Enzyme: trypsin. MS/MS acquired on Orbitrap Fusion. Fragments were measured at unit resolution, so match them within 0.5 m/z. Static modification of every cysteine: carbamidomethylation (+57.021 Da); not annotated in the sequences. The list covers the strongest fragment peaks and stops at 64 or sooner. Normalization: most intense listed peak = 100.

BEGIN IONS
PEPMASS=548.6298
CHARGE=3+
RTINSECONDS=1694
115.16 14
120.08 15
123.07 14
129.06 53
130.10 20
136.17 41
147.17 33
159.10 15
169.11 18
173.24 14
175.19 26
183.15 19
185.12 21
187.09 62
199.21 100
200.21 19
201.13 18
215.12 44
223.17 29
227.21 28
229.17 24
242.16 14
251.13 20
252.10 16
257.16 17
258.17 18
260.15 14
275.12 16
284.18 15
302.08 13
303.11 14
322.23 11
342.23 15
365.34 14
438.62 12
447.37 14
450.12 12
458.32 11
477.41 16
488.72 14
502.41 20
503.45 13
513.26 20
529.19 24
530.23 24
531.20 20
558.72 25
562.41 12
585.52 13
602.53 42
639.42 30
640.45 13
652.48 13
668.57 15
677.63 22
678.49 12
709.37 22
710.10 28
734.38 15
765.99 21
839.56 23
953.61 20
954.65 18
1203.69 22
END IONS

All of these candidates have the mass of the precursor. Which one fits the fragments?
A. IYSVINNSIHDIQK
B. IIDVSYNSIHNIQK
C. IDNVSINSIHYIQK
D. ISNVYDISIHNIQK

IIDVSYNSIHNIQK, candidate B. Matched b and y fragment ions: 8 for A, 15 for B, 6 for C and 8 for D.

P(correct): 0.99
What each peak is: 129.06 [y1-H2O+], 136.17 [Imm-Y], 147.17 [y1+], 199.21 [a2+], 227.21 [b2+], 258.17 [y2-NH3+], 342.23 [b3+], 477.41 [y8++], 502.41 [y4+], 558.72 [y9++], 602.53 [y10++], 639.42 [y5+], 640.45 [y5+ M+1], 709.37 [y12++], 765.99 [y13++], 839.56 [y7+], 953.61 [y8+], 1203.69 [y10+]